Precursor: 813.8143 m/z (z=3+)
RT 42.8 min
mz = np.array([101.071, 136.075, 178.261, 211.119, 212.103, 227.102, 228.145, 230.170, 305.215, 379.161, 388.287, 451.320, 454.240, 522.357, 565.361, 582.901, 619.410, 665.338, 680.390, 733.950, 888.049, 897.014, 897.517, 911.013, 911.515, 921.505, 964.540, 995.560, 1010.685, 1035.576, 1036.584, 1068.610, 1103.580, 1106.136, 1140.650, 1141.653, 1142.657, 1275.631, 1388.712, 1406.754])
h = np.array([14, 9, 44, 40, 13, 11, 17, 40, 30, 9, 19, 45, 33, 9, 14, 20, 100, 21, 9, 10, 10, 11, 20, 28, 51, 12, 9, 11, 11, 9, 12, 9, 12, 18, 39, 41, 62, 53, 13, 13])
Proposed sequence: ARPEPNPVIEGDLK[TMTpro]PAK[TMTpro]
ID confidence: 0.99
Could also be: none
Chemical formula: C97[13C]14H185N25[15N]4O31; Calculated monoisotopic mass: 2438.4142 Da; Mass error: +2.8 ppm; Matched intensity: 53%; Bond coverage: 9 of 16; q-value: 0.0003; Protein: NADH dehydrogenase [ubiquinone] 1 alpha subcomplex subunit 8 (Ndufa8, Q9DCJ5); Protein positions: 146-162; Taxon: Mus musculus; Stretches of unproven order: A1-R2, P3-E4, P5-N6, P7-E10, G11-D12
Annotation:
211.119 b2-NH3
212.103 int PN
227.102 int PE
228.145 b2
305.215 whole tag
451.320 y1
454.240 b4
522.357 y2
582.901 y5²⁺
619.410 y3
665.338 b6
888.049 y11²⁺
911.013 b14²⁺
911.515 b14²⁺ isotope
1103.580 b10
1275.631 b12
1388.712 b13

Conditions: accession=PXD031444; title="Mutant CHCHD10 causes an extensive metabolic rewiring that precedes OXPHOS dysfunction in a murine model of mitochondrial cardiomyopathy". The sample under study is from Mus musculus. Conditions of this sample: material: heart. The sample was digested using trypsin. Acquisition details: instrument Orbitrap Fusion Lumos, fragmentation HCD.